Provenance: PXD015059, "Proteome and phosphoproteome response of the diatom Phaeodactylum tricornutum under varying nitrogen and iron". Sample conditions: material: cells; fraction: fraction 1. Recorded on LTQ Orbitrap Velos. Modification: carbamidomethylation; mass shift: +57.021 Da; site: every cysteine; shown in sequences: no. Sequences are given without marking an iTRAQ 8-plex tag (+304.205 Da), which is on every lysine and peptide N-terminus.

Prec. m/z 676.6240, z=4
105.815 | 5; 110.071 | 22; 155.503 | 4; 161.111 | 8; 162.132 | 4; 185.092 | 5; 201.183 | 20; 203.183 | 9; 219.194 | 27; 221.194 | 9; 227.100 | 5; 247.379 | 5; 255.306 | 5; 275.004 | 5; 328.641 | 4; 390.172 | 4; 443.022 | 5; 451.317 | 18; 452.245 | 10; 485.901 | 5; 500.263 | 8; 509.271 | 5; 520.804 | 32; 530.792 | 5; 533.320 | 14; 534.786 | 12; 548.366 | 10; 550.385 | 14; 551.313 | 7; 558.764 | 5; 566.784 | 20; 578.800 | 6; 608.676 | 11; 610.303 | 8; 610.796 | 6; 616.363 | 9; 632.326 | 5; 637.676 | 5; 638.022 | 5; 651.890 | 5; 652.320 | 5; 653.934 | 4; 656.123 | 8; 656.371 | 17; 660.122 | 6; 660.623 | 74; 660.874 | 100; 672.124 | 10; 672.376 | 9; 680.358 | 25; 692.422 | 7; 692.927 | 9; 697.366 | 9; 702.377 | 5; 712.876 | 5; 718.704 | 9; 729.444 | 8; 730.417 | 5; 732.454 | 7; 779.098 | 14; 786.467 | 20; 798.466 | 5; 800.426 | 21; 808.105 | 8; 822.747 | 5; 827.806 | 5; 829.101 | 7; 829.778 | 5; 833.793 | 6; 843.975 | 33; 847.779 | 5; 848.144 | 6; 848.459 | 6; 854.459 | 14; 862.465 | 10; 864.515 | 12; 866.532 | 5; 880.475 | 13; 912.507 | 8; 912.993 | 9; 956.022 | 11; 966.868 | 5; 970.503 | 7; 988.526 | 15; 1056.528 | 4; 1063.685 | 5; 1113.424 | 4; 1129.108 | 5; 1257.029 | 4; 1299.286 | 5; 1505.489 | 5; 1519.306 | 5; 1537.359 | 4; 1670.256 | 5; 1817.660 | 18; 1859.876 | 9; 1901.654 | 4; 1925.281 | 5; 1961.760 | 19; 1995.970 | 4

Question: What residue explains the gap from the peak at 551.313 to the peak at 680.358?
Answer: The gap equals 129.045 and corresponds to glutamate (E), which has a residue mass of 129.043.

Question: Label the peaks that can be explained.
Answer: 110.071 (immonium H) | 451.317 (y1) | 452.245 (b1) | 500.263 (b6-H2O(2+)) | 509.271 (b6(2+)) | 550.385 (y2) | 551.313 (b2) | 566.784 (b7(2+)) | 608.676 (y11(3+)) | 610.303 (b8(2+)) | 610.796 (b8(2+)+i) | 616.363 (b3-CH4SO) | 637.676 (b12(3+)) | 660.623 (precursor-CH4SO(4+)) | 660.874 (precursor-CH4SO(4+)+i) | 672.124 (precursor-H2O(4+)) | 672.376 (precursor-NH3(4+)) | 680.358 (b3) | 692.422 (y7(2+)) | 692.927 (y7(2+)+i) | 718.704 (b14(3+)) | 729.444 (b4-CH4SO) | 786.467 (y9(2+)) | 843.975 (y10(2+)) | 862.465 (b5-H2O) | 864.515 (y5) | 880.475 (b5) | 912.507 (y11(2+)) | 956.022 (b12(2+))

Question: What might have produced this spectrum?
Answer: M(ox)VELSHDSTSKAQDVK
Conf.: high

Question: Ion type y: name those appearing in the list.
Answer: y1, y2, y5, y7, y9, y10 and y11.

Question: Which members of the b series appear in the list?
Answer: b1, b2, b3, b5, b6, b7, b8, b12 and b14.

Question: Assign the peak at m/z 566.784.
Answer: mz=566.784; ion=b7(2+); description=the first 7 residues (MVELSHD), charge 2+

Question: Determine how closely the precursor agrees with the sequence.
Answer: The deviation from the calculated m/z of 676.6242 is -0.3 ppm.